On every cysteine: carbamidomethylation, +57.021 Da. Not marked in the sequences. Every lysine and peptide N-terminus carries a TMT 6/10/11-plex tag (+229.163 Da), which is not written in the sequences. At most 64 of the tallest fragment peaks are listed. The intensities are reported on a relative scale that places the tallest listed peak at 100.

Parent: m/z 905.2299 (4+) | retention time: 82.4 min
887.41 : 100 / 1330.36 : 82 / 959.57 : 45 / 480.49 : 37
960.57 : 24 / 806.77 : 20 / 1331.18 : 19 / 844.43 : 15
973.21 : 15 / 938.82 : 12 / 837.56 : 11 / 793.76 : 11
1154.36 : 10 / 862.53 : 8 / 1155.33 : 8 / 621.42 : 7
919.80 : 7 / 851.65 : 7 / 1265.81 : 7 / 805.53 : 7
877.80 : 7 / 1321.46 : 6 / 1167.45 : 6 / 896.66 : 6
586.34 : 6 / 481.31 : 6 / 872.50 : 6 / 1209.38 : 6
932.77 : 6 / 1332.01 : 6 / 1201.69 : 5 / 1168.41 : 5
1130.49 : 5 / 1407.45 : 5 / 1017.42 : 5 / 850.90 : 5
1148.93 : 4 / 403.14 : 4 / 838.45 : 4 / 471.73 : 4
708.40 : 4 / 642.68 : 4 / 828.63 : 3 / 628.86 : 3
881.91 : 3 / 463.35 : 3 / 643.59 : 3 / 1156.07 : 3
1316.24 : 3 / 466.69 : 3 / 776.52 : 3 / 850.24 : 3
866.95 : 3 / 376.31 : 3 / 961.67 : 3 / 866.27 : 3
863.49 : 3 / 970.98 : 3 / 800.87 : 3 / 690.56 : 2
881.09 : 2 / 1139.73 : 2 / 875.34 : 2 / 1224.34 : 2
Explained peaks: {"y1": 376.31, "y2": 463.35, "y8²⁺": 480.49, "b6²⁺": 586.34, "y4": 621.42, "y5": 708.40, "b10²⁺": 793.76, "y6": 805.53, "b15³⁺": 806.77, "y12²⁺": 837.56, "b16³⁺ or y7-H2O": 844.43, "y7": 862.53, "y7 M+1": 863.49, "b17³⁺": 887.41, "b19³⁺": 938.82, "y8": 959.57, "b13²⁺": 973.21, "y10": 1201.69, "y19²⁺": 1224.34, "b16²⁺": 1265.81, "b17²⁺": 1330.36, "b19²⁺": 1407.45}
Potential peptides: {"MKLEPNLGEDDEDKDLEPGPSGTSK": 0.99}
Modifications: only the fixed ones
Calculated monoisotopic mass: 3616.8953 Da
Error: -1.3 ppm
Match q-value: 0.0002
Protein: Symplekin (SYMPK, Q92797)
Location: 360-384
Protein's organism: Homo sapiens
Observed mass: 3616.890 Da
Order not shown by the fragments: M1-N6, L7-D10, D11-D13, K14-D15, G22-T23

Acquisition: Organism of origin: Homo sapiens. Conditions of this sample: fraction: 2. Enzymatic digestion was performed using trypsin. Acquired on Orbitrap Fusion Lumos with CID. Expect fragment mass errors of up to 0.5 m/z.